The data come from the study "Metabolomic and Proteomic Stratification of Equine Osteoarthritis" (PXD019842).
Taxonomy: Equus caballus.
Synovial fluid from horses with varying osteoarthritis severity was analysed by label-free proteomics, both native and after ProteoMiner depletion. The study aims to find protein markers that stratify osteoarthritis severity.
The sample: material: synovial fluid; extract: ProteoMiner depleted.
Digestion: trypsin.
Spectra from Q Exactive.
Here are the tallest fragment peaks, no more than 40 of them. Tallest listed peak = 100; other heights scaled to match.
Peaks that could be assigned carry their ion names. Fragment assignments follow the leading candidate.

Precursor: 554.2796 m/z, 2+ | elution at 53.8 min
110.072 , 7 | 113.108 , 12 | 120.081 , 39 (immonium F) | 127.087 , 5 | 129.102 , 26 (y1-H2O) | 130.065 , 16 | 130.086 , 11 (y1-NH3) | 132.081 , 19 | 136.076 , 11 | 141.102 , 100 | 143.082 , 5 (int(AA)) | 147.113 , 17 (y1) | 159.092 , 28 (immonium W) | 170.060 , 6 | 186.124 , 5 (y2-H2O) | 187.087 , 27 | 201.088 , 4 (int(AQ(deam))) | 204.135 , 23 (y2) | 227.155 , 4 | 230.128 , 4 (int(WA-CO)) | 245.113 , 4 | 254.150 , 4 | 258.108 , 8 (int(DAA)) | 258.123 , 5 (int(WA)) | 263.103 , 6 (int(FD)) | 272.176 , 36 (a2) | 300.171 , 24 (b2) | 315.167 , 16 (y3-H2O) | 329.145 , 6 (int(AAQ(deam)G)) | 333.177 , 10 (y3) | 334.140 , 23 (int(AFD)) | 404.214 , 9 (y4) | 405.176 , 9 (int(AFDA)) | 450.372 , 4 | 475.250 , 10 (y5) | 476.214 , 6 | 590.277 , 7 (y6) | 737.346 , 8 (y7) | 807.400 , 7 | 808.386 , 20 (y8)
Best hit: LWAFDAAQ(deam)GK
Confidence: confident, 98%
Next best: n/a
Modified residues: deamidation on Q8 | Molecular formula: C52H74N12O15 | Theoretical neutral mass: 1106.5397 Da | Mass error: +4.5 ppm | Explained intensity: 61% | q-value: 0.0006 | Measured neutral mass: 1106.545 Da | Order not shown by the fragments: L1-W2